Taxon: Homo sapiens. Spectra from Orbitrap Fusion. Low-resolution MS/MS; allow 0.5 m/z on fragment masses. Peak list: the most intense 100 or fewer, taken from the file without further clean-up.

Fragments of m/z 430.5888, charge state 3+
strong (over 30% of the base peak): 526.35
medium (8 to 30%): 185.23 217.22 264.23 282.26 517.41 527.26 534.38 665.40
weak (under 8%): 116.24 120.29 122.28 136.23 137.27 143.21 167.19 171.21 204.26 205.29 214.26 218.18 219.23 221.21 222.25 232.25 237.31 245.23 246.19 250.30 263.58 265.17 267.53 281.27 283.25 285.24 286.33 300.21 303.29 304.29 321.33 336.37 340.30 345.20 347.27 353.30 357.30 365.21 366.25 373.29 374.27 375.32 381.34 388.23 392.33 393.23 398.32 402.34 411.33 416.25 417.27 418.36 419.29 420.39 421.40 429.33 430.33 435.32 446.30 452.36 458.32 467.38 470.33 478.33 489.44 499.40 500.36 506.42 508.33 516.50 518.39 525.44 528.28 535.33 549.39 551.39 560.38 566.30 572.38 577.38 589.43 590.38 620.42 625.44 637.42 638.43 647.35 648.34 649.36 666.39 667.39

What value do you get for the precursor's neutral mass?
Take the m/z, subtract 1.00728, multiply what remains by 3, and you get 1288.745 Da.

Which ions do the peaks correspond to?
y1 185.23 | y2 282.26 | y4 526.35 | b3 321.33 | b4 420.39 | b5 534.38 | b6 665.40 | y1-H2O 167.19 | y2-H2O 264.23 | y3-H2O 411.33 | y4-H2O 508.33 | b3-H2O 303.29 | b5-NH3 517.41 | b4+i 421.40 | b5-NH3+i 518.39 | y4+i 527.26 | b5+i 535.33 | b6+i 666.39

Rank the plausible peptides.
{"K[+8.0142]LAVNMVPFPR[+10.0083]": "99%"}

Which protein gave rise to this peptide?
Tubulin beta-3 chain (TUBB3, Q13509), residues 252 to 262; it is shared, with other genes numbering 9.

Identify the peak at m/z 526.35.
m/z 526.35 corresponds to y4, i.e. the last 4 residues (PFPR), charge 1+.

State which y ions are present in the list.
y1, y2 and y4.

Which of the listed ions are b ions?
b3, b4, b5 and b6.